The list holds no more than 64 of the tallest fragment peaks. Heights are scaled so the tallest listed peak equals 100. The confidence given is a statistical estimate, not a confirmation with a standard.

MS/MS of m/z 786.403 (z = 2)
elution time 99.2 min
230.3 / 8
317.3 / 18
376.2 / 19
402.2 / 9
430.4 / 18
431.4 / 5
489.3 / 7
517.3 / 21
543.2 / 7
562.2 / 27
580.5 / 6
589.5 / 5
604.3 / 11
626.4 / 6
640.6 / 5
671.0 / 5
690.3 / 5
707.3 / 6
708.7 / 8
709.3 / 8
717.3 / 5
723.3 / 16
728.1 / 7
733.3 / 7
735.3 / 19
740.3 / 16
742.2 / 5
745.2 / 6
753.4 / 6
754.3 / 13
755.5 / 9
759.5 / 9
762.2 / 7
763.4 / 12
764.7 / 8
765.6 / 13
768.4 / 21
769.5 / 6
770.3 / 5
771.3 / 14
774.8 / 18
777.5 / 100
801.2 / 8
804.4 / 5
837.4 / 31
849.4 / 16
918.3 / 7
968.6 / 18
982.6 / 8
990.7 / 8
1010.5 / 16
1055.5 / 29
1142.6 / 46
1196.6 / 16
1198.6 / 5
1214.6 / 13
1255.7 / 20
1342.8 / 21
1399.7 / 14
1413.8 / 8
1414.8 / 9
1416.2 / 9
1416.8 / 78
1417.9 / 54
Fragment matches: y1 +K(+229.16) at 376.2, y2 +W at 562.2, y4 +N(+0.98)C(+57.02) at 837.4, y5 +M at 968.6, y6 +S at 1055.5, y7 +S at 1142.6, y8 +L at 1255.7, b1 +(+229.16)-S at 317.3, b2 +L at 430.4, b3 +S at 517.3, b4 +S at 604.3, b5 +M at 735.3, b7 +N(+0.98)C(+57.02) at 1010.5, b8 +W at 1196.6, b5-H2O at 717.3, a2 at 402.2, a3 at 489.3, a5 at 707.3, precursor-H2O 2+ at 777.5, b2 M+1 at 431.4
First choice: (+229.16)-SLSSMN(+0.98)C(+57.02)WK(+229.16), very likely
PTMs: a TMT 6/10/11-plex tag on the N-terminus, deamidation on N6, carbamidomethylation on C7 and a TMT 6/10/11-plex tag on K9; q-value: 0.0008; Protein: Ubiquitinconjugating enzyme subfamily protein (PAPYR_6789, A0ABQ8UK41); Residues: 947-955; Stretches of unproven order: N6-C7

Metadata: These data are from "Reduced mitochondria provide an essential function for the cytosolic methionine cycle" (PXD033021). The sample originates from Paratrimastix pyriformis. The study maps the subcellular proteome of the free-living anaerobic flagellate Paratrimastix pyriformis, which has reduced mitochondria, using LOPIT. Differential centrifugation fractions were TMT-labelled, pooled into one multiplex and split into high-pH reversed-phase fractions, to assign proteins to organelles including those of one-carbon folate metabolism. Experimental condition: material: cells; tmt channels: differential centrifugation subcellular fractions (LOPIT). Protease used: trypsin. For these measurements the instrument was Orbitrap Fusion and fragmentation was done by CID. The fragment scans are low resolution (about ±0.5 m/z).